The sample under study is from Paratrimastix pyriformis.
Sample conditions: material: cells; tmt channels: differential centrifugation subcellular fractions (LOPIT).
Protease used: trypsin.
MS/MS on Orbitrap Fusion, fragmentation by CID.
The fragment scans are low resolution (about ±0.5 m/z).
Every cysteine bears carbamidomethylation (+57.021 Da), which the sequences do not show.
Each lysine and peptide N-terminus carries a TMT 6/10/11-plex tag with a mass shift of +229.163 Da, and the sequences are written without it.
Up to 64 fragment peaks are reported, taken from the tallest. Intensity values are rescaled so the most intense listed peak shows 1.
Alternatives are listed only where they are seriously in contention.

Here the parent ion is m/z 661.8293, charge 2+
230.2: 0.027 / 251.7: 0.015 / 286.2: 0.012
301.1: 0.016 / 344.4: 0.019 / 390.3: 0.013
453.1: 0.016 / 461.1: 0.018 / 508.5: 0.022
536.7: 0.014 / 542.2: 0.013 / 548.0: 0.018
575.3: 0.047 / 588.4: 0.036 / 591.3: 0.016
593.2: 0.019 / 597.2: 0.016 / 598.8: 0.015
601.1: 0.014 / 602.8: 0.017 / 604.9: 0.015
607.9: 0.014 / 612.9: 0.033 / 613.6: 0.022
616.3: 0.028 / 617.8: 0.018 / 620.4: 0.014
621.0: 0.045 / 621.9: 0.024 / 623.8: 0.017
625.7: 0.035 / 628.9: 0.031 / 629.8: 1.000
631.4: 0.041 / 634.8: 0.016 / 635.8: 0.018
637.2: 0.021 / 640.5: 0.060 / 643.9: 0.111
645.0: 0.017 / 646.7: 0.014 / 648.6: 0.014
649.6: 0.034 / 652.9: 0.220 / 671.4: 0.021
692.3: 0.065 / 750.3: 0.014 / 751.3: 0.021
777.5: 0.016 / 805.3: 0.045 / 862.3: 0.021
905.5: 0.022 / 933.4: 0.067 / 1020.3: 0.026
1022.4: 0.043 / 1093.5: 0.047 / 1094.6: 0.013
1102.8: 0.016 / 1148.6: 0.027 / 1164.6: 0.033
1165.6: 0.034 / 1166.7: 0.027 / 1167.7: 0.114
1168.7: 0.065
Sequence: ACCALQSQR
Reliability: secure
Alternatives: -
Error: +0.5 ppm
Explained intensity: 19%
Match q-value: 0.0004
Residues the ladder does not order: C3-A4
Annotation: y5 (631.4), p-H2O++ (652.9), b4 (692.3), b5 (805.3), y7 (862.3), a6 (905.5), b6 (933.4), b7 (1020.3), y8 (1022.4), b8 (1148.6)